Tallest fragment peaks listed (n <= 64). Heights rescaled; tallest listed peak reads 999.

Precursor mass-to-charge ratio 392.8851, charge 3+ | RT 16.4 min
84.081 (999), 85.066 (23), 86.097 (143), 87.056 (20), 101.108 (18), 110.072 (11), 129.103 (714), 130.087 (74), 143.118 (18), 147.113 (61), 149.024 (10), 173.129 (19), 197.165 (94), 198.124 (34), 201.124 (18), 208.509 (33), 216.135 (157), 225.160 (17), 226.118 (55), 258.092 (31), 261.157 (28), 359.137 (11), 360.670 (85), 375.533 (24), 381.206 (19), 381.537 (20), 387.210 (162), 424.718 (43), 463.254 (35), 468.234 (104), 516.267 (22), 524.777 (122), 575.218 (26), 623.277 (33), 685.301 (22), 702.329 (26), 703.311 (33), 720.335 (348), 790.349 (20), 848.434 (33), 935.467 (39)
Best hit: KISKPC[+57.0215]TTNK (0.99)
PTMs: carbamidomethylation on C6 | Calculated mass: 1175.6332 Da | Matched intensity: 83% | Cleavages seen: 8 of 9 | Stretches of unproven order: none
Annotation:
84.081 999 immonium K-NH3
85.066 23 n/a
86.097 143 immonium L/I
87.056 20 immonium N
101.108 18 a1
110.072 11 n/a
129.103 714 y1-H2O
130.087 74 y1-NH3
143.118 18 n/a
147.113 61 y1
149.024 10 n/a
173.129 19 n/a
197.165 94 n/a
198.124 34 n/a
201.124 18 n/a
208.509 33 n/a
216.135 157 n/a
225.160 17 b2-NH3
226.118 55 n/a
258.092 31 n/a
261.157 28 y2
359.137 11 int(PC[+57.0215]T)
360.670 85 y6²⁺
375.533 24 n/a
381.206 19 n/a
381.537 20 n/a
387.210 162 p-NH3³⁺
424.718 43 y7²⁺
463.254 35 y4
468.234 104 y8²⁺
516.267 22 y9-NH3²⁺
524.777 122 y9²⁺
575.218 26 n/a
623.277 33 y5
685.301 22 n/a
702.329 26 y6-H2O
703.311 33 y6-NH3
720.335 348 y6
790.349 20 n/a
848.434 33 y7
935.467 39 y8

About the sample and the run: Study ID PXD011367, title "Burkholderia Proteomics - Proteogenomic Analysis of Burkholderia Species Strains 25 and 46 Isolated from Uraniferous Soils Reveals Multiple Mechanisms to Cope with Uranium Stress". The sample was prepared from Burkholderia sp. H5.7(2011). The sample: strain: SRS-46; genome: SAMN08567954; material: cells; treatment: untreated (no uranium); dose: 0 µM uranium; time: 1 day; medium: 4 M medium with 0.04% yeast extract. The protease here was trypsin. Acquisition was done on Q Exactive.